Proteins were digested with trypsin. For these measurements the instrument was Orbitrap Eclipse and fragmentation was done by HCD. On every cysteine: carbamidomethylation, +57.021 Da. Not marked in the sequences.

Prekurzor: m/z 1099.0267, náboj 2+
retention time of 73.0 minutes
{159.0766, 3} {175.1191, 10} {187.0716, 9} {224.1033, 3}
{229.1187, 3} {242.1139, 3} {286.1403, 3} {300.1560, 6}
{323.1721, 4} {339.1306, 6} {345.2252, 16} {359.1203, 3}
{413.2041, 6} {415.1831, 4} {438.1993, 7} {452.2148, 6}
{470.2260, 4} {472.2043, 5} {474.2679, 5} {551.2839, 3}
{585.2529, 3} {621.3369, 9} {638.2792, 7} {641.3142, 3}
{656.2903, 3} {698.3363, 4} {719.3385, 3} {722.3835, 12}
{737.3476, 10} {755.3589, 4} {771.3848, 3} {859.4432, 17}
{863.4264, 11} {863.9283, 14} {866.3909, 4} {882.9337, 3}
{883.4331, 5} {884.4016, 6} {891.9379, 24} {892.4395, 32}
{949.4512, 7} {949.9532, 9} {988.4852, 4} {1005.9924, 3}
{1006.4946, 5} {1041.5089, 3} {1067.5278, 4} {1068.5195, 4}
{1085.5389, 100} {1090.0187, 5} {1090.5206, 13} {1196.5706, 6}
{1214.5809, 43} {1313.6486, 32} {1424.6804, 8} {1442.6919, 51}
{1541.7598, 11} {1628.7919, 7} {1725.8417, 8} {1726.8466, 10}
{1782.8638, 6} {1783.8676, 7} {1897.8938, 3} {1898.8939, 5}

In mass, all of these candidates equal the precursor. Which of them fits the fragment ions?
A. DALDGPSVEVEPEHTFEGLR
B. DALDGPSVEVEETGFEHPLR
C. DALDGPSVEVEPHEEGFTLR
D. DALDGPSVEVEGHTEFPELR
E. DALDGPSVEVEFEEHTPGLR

Candidate A, DALDGPSVEVEPEHTFEGLR.

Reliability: very high
What each peak is: 159.08 a2, 175.12 y1, 187.07 b2, 224.10 int GPS-18, 229.12 int LD, 242.11 int GPS, 286.14 int LDG, 300.16 b3, 345.23 y3, 413.20 int PSVE, 415.18 b4, 472.20 b5, 474.27 y4, 621.34 y5, 638.28 b7-18, 641.31 int PSVEVE, 656.29 b7, 722.38 y6, 737.35 b8-18, 755.36 b8, 771.38 y13^2, 859.44 y7, 863.43 y15^2, 863.93 y15^2 iso1, 866.39 b9-18, 882.93 y16-18^2, 883.43 y16-18^2 iso1, 884.40 b9, 891.94 y16^2, 892.44 y16^2 iso1, 949.45 y17^2, 949.95 y17^2 iso1, 988.49 y8, 1005.99 y18^2, 1006.49 y18^2 iso1, 1041.51 y19^2, 1067.53 y9-18, 1068.52 y9-17, 1085.54 y9, 1090.02 prec-18^2, 1090.52 prec-17^2, 1196.57 y10-18, 1214.58 y10, 1313.65 y11, 1424.68 y12-18, 1442.69 y12, 1541.76 y13, 1628.79 y14, 1725.84 y15, 1726.85 y15 iso1, 1782.86 y16, 1783.87 y16 iso1, 1897.89 y17, 1898.89 y17 iso1